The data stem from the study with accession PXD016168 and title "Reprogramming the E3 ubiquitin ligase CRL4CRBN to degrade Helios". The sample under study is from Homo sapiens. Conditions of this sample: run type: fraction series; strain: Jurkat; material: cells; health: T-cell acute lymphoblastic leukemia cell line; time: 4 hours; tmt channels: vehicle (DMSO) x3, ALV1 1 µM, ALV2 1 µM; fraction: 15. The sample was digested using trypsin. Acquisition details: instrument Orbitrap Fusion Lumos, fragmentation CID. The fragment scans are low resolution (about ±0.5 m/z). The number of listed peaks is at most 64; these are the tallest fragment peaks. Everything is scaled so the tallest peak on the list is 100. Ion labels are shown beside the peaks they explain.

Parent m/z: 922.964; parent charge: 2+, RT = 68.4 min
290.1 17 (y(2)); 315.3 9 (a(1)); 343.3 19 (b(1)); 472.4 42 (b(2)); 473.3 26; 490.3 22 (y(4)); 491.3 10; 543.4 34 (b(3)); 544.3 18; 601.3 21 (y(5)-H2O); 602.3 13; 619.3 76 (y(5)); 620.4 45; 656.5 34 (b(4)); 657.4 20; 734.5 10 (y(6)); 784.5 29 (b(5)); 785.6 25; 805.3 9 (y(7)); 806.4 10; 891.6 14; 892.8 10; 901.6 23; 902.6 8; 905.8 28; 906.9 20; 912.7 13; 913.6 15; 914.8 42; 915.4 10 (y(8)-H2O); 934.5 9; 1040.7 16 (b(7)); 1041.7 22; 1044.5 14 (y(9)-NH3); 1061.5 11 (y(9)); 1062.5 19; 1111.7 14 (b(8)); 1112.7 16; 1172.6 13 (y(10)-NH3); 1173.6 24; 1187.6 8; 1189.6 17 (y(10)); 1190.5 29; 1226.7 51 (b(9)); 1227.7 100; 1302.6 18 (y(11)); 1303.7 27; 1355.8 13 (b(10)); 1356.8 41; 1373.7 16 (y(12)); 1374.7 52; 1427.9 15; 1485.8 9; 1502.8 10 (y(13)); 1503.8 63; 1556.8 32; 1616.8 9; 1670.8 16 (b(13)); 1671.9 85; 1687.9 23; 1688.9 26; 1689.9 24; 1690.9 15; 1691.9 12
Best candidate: (tmt)-IQ(deam)ALQQQADEAEDR [confident]
Modifications: a TMT 6/10/11-plex tag on the N-terminus and deamidation on Q2; Formula: C73[13C]4H126N21[15N]O30; Calculated monoisotopic mass: 1843.9115 Da; Matched intensity: 35%; Bonds covered: 11 of 13; Source protein: Tropomyosin alpha-4 chain (TPM4, P67936); Location: 14-27; Organism: Homo sapiens; Neutral mass: 1843.913 Da